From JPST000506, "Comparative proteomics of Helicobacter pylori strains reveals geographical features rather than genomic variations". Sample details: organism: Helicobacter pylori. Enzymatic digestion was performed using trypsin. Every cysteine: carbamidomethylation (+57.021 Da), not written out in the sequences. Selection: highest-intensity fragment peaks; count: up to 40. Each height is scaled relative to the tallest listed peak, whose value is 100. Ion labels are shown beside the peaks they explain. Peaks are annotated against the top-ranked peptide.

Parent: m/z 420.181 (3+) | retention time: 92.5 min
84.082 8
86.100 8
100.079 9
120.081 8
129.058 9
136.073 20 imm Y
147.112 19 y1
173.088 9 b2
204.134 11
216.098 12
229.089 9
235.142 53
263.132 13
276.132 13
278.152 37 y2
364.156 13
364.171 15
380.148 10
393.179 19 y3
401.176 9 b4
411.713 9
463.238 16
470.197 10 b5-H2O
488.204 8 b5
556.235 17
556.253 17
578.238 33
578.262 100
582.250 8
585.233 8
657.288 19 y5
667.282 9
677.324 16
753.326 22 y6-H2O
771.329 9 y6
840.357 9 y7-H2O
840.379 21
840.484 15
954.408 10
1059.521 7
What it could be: {"ATNNSNTYDMK": 0.99}
Calculated mass: 1257.5296 Da; Intensity explained: 29%; Protein: 36 kDa antigen (HP_1488, P94851); Location: 292-302; Organism: Helicobacter pylori; Order not fixed by the main ion series: A1-T2, T7-Y8